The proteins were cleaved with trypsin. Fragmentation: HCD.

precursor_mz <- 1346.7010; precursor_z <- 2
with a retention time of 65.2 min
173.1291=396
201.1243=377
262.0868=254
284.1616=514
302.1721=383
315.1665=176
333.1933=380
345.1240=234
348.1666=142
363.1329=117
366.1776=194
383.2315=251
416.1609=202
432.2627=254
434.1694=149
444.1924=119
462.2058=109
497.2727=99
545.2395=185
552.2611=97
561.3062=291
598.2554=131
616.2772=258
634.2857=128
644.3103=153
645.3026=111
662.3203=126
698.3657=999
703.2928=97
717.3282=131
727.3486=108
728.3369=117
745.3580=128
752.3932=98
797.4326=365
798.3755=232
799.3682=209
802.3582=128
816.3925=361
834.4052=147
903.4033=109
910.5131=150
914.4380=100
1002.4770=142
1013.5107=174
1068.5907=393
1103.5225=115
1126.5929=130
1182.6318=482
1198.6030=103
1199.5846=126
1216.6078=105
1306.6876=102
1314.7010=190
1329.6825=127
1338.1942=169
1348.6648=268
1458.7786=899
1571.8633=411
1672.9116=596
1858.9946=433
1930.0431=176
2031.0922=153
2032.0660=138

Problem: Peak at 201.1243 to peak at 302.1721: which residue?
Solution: A residue mass of 101.0477, that of threonine (T), matches the observed gap of 101.0478.

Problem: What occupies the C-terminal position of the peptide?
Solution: K, lysine.

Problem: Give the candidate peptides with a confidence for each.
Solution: TVTVNM(+15.99)TAWTIIYNGTLVHEVWK (confidence 0.99)

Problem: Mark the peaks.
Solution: a2 = 173.1291 | b2 = 201.1243 | int NM(+15.99) = 262.0868 | b3-18 = 284.1616 | b3 = 302.1721 | int TVN = 315.1665 | y2 = 333.1933 | int NM(+15.99)T-18 = 345.1240 | int VHE-18 = 348.1666 | int NM(+15.99)T = 363.1329 | int VHE = 366.1776 | b4-18 = 383.2315 | y3 = 432.2627 | int NM(+15.99)TA = 434.1694 | int TVNM(+15.99) = 462.2058 | b5-18 = 497.2727 | int HEVW = 552.2611 | y4 = 561.3062 | b6-18 = 644.3103 | b6 = 662.3203 | y5 = 698.3657 | b7-18 = 745.3580 | y6 = 797.4326 | b8-18 = 816.3925 | b8 = 834.4052 | y7 = 910.5131 | b9-18 = 1002.4770 | y9 = 1068.5907 | b10-18 = 1103.5225 | y10 = 1182.6318 | b11-18 = 1216.6078 | prec-64^2 = 1314.7010 | b12-18 = 1329.6825 | prec-17^2 = 1338.1942 | y12 = 1458.7786 | y13 = 1571.8633 | y14 = 1672.9116 | y15 = 1858.9946 | y16 = 1930.0431 | y17 = 2031.0922

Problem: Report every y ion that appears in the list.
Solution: y2, y3, y4, y5, y6, y7, y9, y10, y12, y13, y14, y15, y16 and y17.